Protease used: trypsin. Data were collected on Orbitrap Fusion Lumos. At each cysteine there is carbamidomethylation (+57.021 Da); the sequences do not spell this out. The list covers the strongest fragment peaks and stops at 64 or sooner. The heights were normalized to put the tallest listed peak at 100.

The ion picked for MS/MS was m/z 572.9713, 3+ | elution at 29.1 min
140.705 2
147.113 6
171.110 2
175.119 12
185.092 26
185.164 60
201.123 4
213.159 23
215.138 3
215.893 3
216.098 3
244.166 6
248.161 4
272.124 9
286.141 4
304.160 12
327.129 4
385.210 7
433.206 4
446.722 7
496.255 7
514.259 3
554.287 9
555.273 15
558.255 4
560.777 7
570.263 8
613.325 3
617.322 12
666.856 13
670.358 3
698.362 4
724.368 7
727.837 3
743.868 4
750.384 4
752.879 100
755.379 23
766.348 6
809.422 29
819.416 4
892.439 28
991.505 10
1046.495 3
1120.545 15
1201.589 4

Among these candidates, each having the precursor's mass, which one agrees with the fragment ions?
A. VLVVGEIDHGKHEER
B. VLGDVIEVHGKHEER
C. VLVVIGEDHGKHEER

Candidate B: VLGDVIEVHGKHEER. Count the b and y ions that match: 13 for A, 19 for B and 11 for C.

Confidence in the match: confident
Ions assigned: 175.119 is y1+, 185.164 is a2+, 213.159 is b2+, 272.124 is internal-GDV, 286.141 is internal-LGD, 304.160 is y2+, 385.210 is b4+, 433.206 is y3+, 446.722 is y7++, 496.255 is y8++, 560.777 is y9++, 570.263 is y4+, 617.322 is y10++, 666.856 is y11++, 698.362 is y5+, 724.368 is y12++, 743.868 is y13-H2O++, 752.879 is y13++, 755.379 is y6+, 809.422 is y14++, 892.439 is y7+, 991.505 is y8+, 1120.545 is y9+